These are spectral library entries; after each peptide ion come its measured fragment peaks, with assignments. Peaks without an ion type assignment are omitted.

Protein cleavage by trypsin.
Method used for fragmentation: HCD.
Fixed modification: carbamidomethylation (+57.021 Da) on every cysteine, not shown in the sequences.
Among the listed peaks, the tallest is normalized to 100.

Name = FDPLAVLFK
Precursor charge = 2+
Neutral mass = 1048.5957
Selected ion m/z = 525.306
mass/charge|int|label
120.08|100.0|imm(F)
86.10|42.1|imm(L/I)
235.11|18.3|a2
394.26|16.6|y7(2+)
183.15|14.3|internal PL-28
577.37|14.3|y5
147.11|11.9|y1
690.45|11.1|y6
282.18|11.0|internal PLA
129.10|10.8|y1-18
787.51|9.5|y7
263.10|9.2|b2
211.14|8.1|internal PL
84.08|7.3|imm(K-17)
294.18|6.7|y2
381.25|6.6|internal PLAV
130.09|6.5|y1-17
407.27|5.7|y3
494.33|5.1|internal PLAVL
284.20|4.3|internal LAV
506.33|3.2|y4
397.21|2.9|internal DPLA
641.40|2.2|internal PLAVLF
213.16|2.0|internal VL
276.17|1.8|y2-18
Reliability: 99%

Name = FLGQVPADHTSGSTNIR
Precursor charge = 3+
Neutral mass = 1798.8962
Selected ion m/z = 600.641
mass/charge|int|label
628.31|100.0|y12(2+)
233.17|76.5|a2
186.09|49.9|internal GQ
1255.60|42.5|y12
835.43|36.1|y8
734.38|35.6|y7
619.30|25.1|y12-18(2+)
261.16|23.6|b2
770.38|21.0|y15(2+)
972.49|20.5|y9
677.84|18.5|y13(2+)
175.12|13.1|y1
299.17|12.1|internal LGQ
647.35|12.0|y6
579.79|10.7|y11(2+)
284.12|10.2|internal PAD
1087.52|9.9|y10
486.75|9.0|y9(2+)
477.74|8.5|y9-18(2+)
285.16|8.5|internal GQV
421.18|7.1|internal PADH
288.20|5.8|y2
535.26|5.3|y10-18(2+)
200.14|5.3|internal QV-28
522.24|5.2|internal PADHT
318.18|4.8|b3
253.09|4.7|internal DH
733.35|4.7|y14-17(2+)
544.26|4.7|y10(2+)
571.27|4.7|y11-18(2+) isotope
570.77|4.5|y11-18(2+)
239.12|4.1|internal HT
446.24|3.9|b4
761.87|3.6|y15-17(2+)
668.84|3.6|y13-18(2+)
817.42|3.6|y8-18
954.48|3.5|y9-18
271.18|3.2|y2-17
171.11|3.1|internal LG
141.10|3.1|internal PA-28
761.38|3.0|y15-18(2+)
158.09|2.9|y1-17
383.20|2.8|internal VPAD
1140.54|2.8|y11-18
169.10|2.7|internal PA
1237.60|2.7|y12-18
228.14|2.7|internal QV
225.10|2.7|internal DH-28
324.13|2.6|internal ADH
Reliability: 99%

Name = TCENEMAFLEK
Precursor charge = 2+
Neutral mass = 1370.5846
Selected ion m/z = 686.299
mass/charge|int|label
262.09|100.0|b2
120.08|90.6|imm(F)
147.11|89.0|y1
129.10|80.3|y1-18
102.06|75.6|imm(E)
1110.52|59.0|y9
536.31|58.5|y4
276.16|56.4|y2
981.48|54.9|y8
130.09|53.9|y1-17
258.15|49.1|y2-18
133.04|41.3|imm(C(cam))
607.35|41.0|y5
738.39|40.9|y6
389.24|36.3|y3
234.09|31.3|a2
104.05|24.9|imm(M)
391.13|18.1|b3
350.15|17.4|internal MAF
867.43|16.0|y7
373.14|15.1|internal ENE
1093.49|12.8|y9-17
1270.54|12.3|y10
964.45|10.6|y8-17
Reliability: 99%

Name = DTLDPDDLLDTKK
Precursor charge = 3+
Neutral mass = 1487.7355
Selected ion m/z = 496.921
mass/charge|int|label
522.78|100.0|y9(2+)
189.09|96.8|a2
129.10|79.6|y1-18
328.11|54.8|internal DPD
217.08|44.9|b2
147.11|41.9|y1
604.37|40.5|y5
491.28|38.4|y4
947.51|36.3|y8
376.26|34.2|y3
1044.56|27.7|y9
832.48|26.5|y7
130.09|25.5|y1-17
199.07|21.4|b2-18
443.14|16.9|internal DPDD
312.16|15.6|b3-18
580.29|15.5|y10(2+)
669.31|15.5|internal PDDLLD
275.21|14.0|y2
441.20|13.1|internal LDPD
717.45|12.9|y6
513.78|9.6|y9-18(2+)
427.19|8.1|b4-18
330.17|6.3|b3
344.14|6.0|internal DDL
473.27|5.9|y4-18
257.20|4.4|y2-18
554.28|4.3|internal PDDLL
474.26|4.3|y8(2+)
445.19|4.2|b4
Reliability: 99%